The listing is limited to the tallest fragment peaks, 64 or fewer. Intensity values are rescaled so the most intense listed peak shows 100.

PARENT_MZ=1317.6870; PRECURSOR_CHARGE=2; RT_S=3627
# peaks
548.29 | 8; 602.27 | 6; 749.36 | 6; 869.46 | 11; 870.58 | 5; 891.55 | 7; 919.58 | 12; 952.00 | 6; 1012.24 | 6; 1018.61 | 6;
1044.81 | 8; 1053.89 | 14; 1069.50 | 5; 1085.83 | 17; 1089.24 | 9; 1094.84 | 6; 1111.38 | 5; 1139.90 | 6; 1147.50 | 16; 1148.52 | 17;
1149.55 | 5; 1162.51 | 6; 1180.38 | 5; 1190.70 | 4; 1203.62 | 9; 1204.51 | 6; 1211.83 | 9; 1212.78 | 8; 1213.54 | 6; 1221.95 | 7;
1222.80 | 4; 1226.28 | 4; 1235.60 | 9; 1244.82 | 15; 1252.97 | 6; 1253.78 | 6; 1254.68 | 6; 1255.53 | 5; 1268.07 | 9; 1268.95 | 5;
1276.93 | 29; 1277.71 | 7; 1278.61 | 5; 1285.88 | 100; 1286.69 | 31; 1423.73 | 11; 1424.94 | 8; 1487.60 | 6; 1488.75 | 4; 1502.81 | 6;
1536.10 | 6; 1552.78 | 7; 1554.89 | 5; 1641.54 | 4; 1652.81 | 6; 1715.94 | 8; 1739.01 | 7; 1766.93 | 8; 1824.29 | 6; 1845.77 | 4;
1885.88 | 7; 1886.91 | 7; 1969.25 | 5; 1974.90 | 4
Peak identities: 548.29 y5; 602.27 b5; 749.36 b6; 869.46 y8; 870.58 y8 13C; 891.55 a8; 919.58 b8; 1018.61 b9; 1069.50 y10; 1085.83 y20(2+); 1147.50 b10; 1211.83 y22(2+); 1235.60 b23-H2O(2+); 1244.82 b23(2+); 1268.07 y23(2+); 1715.94 y16
Rank 1: VIHDHFGIVEGLM[+15.9949]TTVHAITATQK, 99%
Modified residues: oxidation on M13; Theoretical neutral mass: 2633.3636 Da; Mass error: -1.6 ppm; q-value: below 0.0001; Protein: Glyceraldehyde-3-phosphate dehydrogenase (GAPDH, P10096); Organism: Bos taurus; Residues whose order the peaks leave open: H3-D4, G7-I8, G11-T14, T15-V16, H17-I19, T20-Q23

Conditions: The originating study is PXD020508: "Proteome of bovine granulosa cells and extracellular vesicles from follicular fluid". The specimen is from Bos taurus. Conditions of this sample: material: granulosa cells; setting: small antral follicles 3-6 mm; extract: SDS-PAGE 10 bands, in-gel trypsin digest. Digestion protease: trypsin. Mass spectrometer: LTQ Orbitrap Velos. Fragment tolerance: 0.5 m/z.